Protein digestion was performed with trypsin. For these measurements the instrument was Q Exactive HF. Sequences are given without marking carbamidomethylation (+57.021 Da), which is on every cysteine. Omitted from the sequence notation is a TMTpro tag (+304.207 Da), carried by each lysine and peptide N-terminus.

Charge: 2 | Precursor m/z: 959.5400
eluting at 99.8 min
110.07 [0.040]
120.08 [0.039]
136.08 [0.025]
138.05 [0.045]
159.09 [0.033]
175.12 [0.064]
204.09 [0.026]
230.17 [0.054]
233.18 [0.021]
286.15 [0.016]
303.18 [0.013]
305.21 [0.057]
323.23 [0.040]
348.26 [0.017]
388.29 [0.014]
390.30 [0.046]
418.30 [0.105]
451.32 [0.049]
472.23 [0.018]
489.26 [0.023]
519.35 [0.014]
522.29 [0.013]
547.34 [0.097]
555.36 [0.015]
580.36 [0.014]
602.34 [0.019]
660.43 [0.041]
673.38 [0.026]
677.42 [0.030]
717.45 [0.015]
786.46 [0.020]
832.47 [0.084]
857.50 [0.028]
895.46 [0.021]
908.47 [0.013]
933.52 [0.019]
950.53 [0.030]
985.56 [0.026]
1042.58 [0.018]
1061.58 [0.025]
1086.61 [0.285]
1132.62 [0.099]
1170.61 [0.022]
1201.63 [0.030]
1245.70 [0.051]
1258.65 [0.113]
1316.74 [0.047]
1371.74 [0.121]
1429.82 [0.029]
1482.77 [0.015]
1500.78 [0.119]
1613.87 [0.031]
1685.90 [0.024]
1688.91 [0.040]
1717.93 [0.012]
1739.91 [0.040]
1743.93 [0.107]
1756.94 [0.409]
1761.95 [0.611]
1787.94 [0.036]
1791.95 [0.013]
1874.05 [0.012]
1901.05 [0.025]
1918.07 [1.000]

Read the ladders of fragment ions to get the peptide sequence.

The precursor is at m/z 959.5400, its charge is 2+, and its neutral mass is 1917.065 Da.

The y ladder begins at 19.018 (water plus a proton) and is read from the C-terminus:
y1 175.12: +156.10 = R
y2 303.18: +128.06 = Q
y3 489.26: +186.08 = W
y4 602.34: +113.08 = L/I
y5 673.38: +71.04 = A
y6 786.46: +113.08 = L/I
y7 857.50: +71.04 = A
y8 985.56: +128.06 = Q
y9 1086.61: +101.05 = T
y10 1201.63: +115.02 = D
y11 1258.65: +57.02 = G
y12 1371.74: +113.09 = L/I
y13 1500.78: +129.04 = E
Difference between MH+ and the last y ion: 417.29 = L/I with the terminal +304.21

Series: b; read from: N-terminus; start: a proton (1.007):
b1 418.30: +417.29 = L/I with the terminal +304.21
b2 547.34: +129.04 = E
b3 660.43: +113.09 = L/I
b4 717.45: +57.02 = G
b5 832.47: +115.02 = D
b6 933.52: +101.05 = T
b7 1061.58: +128.06 = Q
b8 1132.62: +71.04 = A
b9 1245.70: +113.08 = L/I
b10 1316.74: +71.04 = A
b11 1429.82: +113.08 = L/I
Going from the last b ion to the whole peptide (MH+ minus water): 470.24 = a gap (residues unknown)

We match the spectrum to LELGDTQALALWQR, calculated mass 1917.064 Da. These steps cannot tell L from I.

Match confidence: 99%
Ions assigned: {"W immonium": 159.09, "y(1)": 175.12, "y(2)-NH3": 286.15, "y(2)": 303.18, "whole tag": 305.21, "a(1)": 390.30, "b(1)": 418.30, "y(3)-NH3": 472.23, "y(3)": 489.26, "a(2)": 519.35, "b(2)": 547.34, "y(4)": 602.34, "b(3)": 660.43, "y(5)": 673.38, "b(4)": 717.45, "y(6)": 786.46, "b(5)": 832.47, "y(7)": 857.50, "b(6)": 933.52, "parent-H2O 2+": 950.53, "y(8)": 985.56, "b(7)": 1061.58, "y(9)": 1086.61, "b(8)": 1132.62, "y(10)": 1201.63, "b(9)": 1245.70, "y(11)": 1258.65, "b(10)": 1316.74, "y(12)": 1371.74, "b(11)": 1429.82, "y(13)-H2O": 1482.77, "y(13)": 1500.78, "parent": 1918.07}